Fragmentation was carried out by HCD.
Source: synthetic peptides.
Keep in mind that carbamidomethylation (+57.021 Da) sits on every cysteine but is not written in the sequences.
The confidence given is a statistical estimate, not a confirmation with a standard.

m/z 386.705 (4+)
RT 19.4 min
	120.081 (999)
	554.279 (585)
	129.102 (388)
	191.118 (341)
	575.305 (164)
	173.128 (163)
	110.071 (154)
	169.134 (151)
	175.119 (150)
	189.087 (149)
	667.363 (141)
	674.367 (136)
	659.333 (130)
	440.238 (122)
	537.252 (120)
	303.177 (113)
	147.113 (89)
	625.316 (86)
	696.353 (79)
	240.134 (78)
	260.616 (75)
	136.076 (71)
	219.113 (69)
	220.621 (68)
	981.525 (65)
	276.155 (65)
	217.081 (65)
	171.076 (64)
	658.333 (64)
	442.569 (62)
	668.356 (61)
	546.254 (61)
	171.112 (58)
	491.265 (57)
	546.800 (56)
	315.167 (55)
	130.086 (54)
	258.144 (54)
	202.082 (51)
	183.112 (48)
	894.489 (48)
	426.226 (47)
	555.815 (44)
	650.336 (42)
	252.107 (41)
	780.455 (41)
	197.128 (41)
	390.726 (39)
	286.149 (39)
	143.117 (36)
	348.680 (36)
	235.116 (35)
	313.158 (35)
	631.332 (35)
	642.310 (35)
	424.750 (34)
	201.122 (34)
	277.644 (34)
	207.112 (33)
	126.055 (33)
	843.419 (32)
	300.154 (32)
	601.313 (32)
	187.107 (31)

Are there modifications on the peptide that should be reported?
No, nothing to report.

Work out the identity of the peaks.
120.08 imm(F)
554.28 y4
191.12 a2
110.07 imm(H)
175.12 y1
189.09 internal SE-CO
667.36 y5
440.24 y3
537.25 y4-NH3
303.18 y2
240.13 internal EK-H2O
219.11 b2
220.62 y3^2
981.53 y8
217.08 internal SE
442.57 y11^3
546.25 b5-NH3
491.27 y8^2
546.80 y9-NH3^2
315.17 internal SNL
258.14 internal EK
202.08 internal SN
894.49 y7
650.34 y5-NH3
252.11 internal NH
780.46 y6
390.73 y6^2
286.15 y2-NH3
277.64 y4^2

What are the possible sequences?
AFSEKSNLINHQR
Probability: 99%

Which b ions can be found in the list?
b2.

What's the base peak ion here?
m/z 120.081 is due to imm(F), that is, the immonium ion of phenylalanine.